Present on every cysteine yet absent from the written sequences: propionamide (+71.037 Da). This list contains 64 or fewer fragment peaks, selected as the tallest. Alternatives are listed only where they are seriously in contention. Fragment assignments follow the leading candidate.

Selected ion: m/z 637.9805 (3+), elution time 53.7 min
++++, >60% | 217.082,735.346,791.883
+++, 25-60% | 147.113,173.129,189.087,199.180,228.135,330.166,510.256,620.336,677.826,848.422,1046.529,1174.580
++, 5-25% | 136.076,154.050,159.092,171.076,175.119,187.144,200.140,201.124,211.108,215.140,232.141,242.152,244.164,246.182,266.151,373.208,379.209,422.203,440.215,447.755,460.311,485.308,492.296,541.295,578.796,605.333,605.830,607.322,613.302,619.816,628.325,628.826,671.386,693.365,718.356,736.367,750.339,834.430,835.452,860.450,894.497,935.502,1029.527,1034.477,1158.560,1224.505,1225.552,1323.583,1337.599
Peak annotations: 147.11 [y1+], 246.18 [y2+], 460.31 [y4+], 894.50 [y7+], 447.76 [y7++], 613.30 [y10++], 677.83 [y11++], 735.35 [y12++], 791.88 [y13++], 848.42 [y14++], 217.08 [b2+], 330.17 [b3+], 1337.60 [b11+], 189.09 [a2+], 187.14 [internal TI-CO], 215.14 [internal TI], 136.08 [immonium Y]
Call: SEILDESEDYRDTIVK [0.99]
Mods: none
Chemical formula: C81H130N20O33
Calculated monoisotopic mass: 1910.9109 Da
Error: +4.6 ppm
Intensity explained: 43%
Bond coverage: 10 of 15
Organism: Bos taurus
Precursor neutral mass: 1910.920 Da
Residues the ladder does not order: S1-E2, S7-D9, Y10-R11, T13-I14

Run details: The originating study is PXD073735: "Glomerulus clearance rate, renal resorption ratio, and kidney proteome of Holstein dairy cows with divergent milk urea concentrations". The origin of the sample is Bos taurus. The protein sample was treated with trypsin for digestion. The data come from Q Exactive HF.